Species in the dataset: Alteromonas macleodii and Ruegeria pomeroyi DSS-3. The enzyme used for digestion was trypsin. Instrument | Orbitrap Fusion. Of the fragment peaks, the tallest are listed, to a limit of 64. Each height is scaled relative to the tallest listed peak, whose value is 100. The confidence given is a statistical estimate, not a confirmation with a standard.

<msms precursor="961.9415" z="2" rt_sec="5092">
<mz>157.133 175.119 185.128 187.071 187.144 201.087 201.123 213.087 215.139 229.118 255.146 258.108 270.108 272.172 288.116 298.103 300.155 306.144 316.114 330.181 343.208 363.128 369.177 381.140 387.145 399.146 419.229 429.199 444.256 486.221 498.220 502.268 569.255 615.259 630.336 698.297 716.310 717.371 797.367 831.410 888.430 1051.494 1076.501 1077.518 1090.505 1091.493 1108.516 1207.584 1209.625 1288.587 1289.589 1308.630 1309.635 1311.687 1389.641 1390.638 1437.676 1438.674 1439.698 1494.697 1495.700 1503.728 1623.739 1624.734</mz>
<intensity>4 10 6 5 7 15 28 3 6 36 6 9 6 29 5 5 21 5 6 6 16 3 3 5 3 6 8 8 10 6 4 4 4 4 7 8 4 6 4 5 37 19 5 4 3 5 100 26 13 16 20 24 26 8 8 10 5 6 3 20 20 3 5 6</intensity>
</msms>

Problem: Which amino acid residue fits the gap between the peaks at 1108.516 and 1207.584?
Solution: The gap amounts to 99.068; the matching residue is valine (V) at residue mass 99.068.

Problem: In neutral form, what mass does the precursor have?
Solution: Evaluating 2 × (m/z − 1.00728) gives 1921.868 Da.

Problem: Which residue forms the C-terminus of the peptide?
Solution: It is arginine (R).

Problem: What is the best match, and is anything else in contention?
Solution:
* DLAEGETVGYGNSWTAPR 90%

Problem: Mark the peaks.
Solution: 175.119: y1+ | 272.172: y2+ | 343.208: y3+ | 444.256: y4+ | 630.336: y5+ | 717.371: y6+ | 831.410: y7+ | 888.430: y8+ | 1051.494: y9+ | 1108.516: y10+ | 1207.584: y11+ | 1308.630: y12+ | 1437.676: y13+ | 1494.697: y14+ | 1623.739: y15+ | 229.118: b2+ | 300.155: b3+ | 429.199: b4+ | 486.221: b5+ | 615.259: b6+ | 716.310: b7+ | 255.146: y2-NH3+ | 1090.505: y10-H2O+ | 1091.493: y10-NH3+ | 698.297: b7-H2O+ | 797.367: b8-H2O+ | 201.123: a2+ | 157.133: internal LA-CO | 185.128: internal LA | 187.071: internal EG | 201.087: internal AE | 258.108: internal AEG | 298.103: internal EGE-H2O | 316.114: internal EGE | 1309.635: y12+ M+1 | 1438.674: y13+ M+1 | 1495.700: y14+ M+1 | 1624.734: y15+ M+1

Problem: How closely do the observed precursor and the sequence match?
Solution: m/z calculated: 961.9476. Resulting error: -6.3 ppm.